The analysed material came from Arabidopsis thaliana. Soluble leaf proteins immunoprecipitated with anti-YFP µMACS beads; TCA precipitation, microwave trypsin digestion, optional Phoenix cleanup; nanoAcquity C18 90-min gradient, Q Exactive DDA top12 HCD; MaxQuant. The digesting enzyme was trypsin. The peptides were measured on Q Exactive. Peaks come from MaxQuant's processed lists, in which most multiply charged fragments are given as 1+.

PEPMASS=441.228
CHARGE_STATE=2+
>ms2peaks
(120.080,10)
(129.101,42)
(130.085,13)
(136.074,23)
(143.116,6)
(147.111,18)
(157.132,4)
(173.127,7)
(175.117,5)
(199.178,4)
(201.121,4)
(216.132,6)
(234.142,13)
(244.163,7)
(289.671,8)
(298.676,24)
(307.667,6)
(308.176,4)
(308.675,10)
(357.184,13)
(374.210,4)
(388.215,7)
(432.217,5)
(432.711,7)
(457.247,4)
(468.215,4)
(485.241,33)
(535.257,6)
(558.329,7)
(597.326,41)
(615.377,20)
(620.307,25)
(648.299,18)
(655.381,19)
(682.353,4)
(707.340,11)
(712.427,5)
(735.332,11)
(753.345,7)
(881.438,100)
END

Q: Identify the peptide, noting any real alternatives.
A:
1) RAEQYSK: 98%

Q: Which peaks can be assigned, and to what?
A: y1-H2O+ (129.101), y1-NH3+ (130.085), imm. Y (136.074), y1+ (147.111), y2-H2O+ (216.132), y2+ (234.142), b3+ (357.184), precursor-H2O++ (432.217), precursor-NH3++ (432.711), a4+ (457.247), b4-NH3+ (468.215), b4+ (485.241), a5+ (620.307), b5+ (648.299), a6+ (707.340), b6+ (735.332), precursor+ (881.438)

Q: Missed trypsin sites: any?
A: Missed sites: 1, after R1.